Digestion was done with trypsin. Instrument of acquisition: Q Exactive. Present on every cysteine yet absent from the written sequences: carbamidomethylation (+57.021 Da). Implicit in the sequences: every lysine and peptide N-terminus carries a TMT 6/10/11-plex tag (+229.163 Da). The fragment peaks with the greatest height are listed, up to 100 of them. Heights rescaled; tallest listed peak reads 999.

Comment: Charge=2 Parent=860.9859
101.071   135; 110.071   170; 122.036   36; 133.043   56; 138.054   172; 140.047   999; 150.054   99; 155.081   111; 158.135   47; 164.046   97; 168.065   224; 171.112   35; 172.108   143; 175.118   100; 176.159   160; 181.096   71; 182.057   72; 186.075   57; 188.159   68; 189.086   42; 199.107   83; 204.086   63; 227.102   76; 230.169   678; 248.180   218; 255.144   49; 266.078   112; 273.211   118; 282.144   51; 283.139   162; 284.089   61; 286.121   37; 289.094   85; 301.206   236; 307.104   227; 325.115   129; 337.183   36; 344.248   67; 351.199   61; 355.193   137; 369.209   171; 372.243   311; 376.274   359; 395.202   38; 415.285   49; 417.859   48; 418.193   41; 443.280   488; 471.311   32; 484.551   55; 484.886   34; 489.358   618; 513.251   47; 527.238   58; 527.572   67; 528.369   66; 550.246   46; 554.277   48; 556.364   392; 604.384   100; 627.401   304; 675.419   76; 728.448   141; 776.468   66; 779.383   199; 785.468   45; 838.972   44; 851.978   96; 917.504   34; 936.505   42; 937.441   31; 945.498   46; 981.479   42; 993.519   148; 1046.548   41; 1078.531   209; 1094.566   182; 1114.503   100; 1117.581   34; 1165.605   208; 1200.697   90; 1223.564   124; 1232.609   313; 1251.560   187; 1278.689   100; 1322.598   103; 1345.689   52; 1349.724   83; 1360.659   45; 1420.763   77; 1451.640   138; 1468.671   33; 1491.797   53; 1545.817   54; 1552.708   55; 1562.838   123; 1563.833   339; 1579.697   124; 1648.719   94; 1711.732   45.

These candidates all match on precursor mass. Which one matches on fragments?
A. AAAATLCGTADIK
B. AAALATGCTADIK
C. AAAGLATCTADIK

Candidate B: AAALATGCTADIK.

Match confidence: secure
Fragment assignments:
133.043: imm. C(cam)
230.169: cleaved tag
273.211: a1
301.206: b1
344.248: a2
372.243: b2
376.274: y1
415.285: a3
443.280: b3
489.358: y2
528.369: a4
556.364: b4
604.384: y3
627.401: b5
675.419: y4
728.448: b6
776.468: y5
785.468: b7
851.978: parent-H2O²⁺
917.504: a8
936.505: y6
945.498: b8
993.519: y7
1046.548: b9
1094.566: y8
1117.581: b10
1165.605: y9
1232.609: b11
1278.689: y10
1345.689: b12
1349.724: y11
1420.763: y12